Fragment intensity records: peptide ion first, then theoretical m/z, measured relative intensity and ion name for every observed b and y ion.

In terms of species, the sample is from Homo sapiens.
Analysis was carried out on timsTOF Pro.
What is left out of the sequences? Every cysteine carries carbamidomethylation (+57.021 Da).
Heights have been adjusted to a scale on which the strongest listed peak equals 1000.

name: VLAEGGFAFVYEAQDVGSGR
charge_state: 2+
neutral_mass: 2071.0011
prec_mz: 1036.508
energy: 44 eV
mz: [1180.559, 376.194, 284.197, 745.388, 475.262, 590.289, 789.385, 991.525, 1081.491, 718.348, 892.456, 674.351, 1327.628, 1398.665]
rel: [1000, 942, 935, 877, 729, 713, 713, 574, 574, 549, 541, 459, 451, 271]
ion: ["y11", "y4", "b3", "b8", "y5", "y6", "y8", "b10", "y10", "y7", "b9", "b7", "y12", "y13"]

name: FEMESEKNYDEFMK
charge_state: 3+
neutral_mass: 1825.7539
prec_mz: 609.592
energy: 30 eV
mz: [775.829, 840.350, 645.787, 832.355, 554.264, 710.308, 946.398, 537.750, 1074.492, 669.291, 602.271, 995.414, 425.222, 1203.535, 1273.504, 624.233, 498.211, 278.153, 408.159, 1290.567, 840.831, 277.118, 1402.547, 537.201, 881.371, 1419.610, 637.256, 701.777, 753.276, 1550.650, 775.311, 1158.477]
rel: [1000, 513, 391, 341, 321, 314, 311, 308, 190, 158, 115, 109, 98, 91, 88, 87, 77, 64, 63, 59, 55, 50, 45, 39, 39, 39, 36, 35, 31, 23, 22, 10]
ion: ["y12++", "y13++", "y10++", "y6", "y4", "y11++", "y7", "y8++", "y8", "y5", "y9++", "b8", "y3", "y9", "b10", "b5", "b8++", "y2", "b3", "y10", "b13++", "b2", "b11", "b4", "b7", "y11", "b10++", "b11++", "b6", "y12", "b12++", "b9"]

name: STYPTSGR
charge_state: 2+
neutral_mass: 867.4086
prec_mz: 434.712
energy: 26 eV
mz: [517.273, 680.336, 420.220, 319.172, 781.384, 637.283]
rel: [1000, 745, 569, 209, 207, 132]
ion: ["y5", "y6", "y4", "y3", "y7", "b6"]

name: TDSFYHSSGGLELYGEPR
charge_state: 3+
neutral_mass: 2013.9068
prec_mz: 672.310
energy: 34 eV
mz: [621.299, 376.156, 641.273, 614.246, 701.341, 1177.585, 734.383, 1152.496, 1039.412, 458.236, 863.426]
rel: [1000, 604, 493, 438, 403, 375, 319, 306, 139, 69, 69]
ion: ["y5", "b6++", "b12++", "b5", "y13++", "y11", "y6", "b11", "b10", "y4", "y7"]

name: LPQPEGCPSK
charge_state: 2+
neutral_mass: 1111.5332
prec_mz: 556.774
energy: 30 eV
mz: [565.298, 774.345, 491.228, 999.456, 677.292, 548.250, 902.404]
rel: [1000, 934, 895, 829, 776, 737, 592]
ion: ["b5", "y7", "y4", "y9", "y6", "y5", "y8"]

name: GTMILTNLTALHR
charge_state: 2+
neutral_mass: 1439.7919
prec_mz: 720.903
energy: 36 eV
mz: [403.201, 925.521, 425.262, 1038.605, 496.299, 597.347, 1151.690, 824.474, 710.431, 1282.730]
rel: [1000, 973, 779, 697, 689, 648, 607, 503, 448, 386]
ion: ["b4", "y8", "y3", "y9", "y4", "y5", "y10", "y7", "y6", "y11"]